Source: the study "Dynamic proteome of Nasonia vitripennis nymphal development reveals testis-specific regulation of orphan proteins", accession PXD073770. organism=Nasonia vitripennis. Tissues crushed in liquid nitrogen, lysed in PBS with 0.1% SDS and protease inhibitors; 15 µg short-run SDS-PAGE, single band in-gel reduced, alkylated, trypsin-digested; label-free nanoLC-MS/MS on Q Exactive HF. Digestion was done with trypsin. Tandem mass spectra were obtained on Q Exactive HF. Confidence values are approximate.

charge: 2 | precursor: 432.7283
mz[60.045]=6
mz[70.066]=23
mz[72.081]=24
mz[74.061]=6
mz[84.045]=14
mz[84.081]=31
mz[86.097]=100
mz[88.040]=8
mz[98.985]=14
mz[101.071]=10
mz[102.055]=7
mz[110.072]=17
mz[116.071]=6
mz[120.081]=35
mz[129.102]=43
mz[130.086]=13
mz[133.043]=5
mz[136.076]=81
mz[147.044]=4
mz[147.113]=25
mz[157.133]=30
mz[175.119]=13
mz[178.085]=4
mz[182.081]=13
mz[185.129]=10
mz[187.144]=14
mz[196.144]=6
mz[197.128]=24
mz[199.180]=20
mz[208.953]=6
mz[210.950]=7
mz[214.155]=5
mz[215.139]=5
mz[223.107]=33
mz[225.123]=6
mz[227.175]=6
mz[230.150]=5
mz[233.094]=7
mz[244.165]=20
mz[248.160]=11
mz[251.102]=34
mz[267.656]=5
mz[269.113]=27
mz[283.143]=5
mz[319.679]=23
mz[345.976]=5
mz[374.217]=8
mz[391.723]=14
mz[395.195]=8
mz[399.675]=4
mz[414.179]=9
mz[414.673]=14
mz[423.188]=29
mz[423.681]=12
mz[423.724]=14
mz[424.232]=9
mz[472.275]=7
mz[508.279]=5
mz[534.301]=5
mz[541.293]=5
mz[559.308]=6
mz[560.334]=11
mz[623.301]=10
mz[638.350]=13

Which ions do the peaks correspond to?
{"y1 +K": 147.113, "y2 +T": 248.160, "y3 +M(+15.99)": 395.195, "y4 +L": 508.279, "y5 +D": 623.301, "y1-H2O": 129.102, "y1-NH3": 130.086, "y2-H2O": 230.150, "y5-CH4SO": 559.308, "b2-NH3": 225.123, "a1": 101.071, "a2": 214.155, "precursor-H2O^2+": 423.724, "Imm-T": 74.061, "Imm-Q-NH3": 84.045, "Imm-K-NH3": 84.081, "Imm-L/I": 86.097, "Imm-D": 88.040}

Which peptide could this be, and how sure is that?
QLDLM(+15.99)TK
Match confidence: near certain, 99%

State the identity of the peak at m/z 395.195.
m/z 395.195: y3, the last 3 residues (MTK), charge 1+.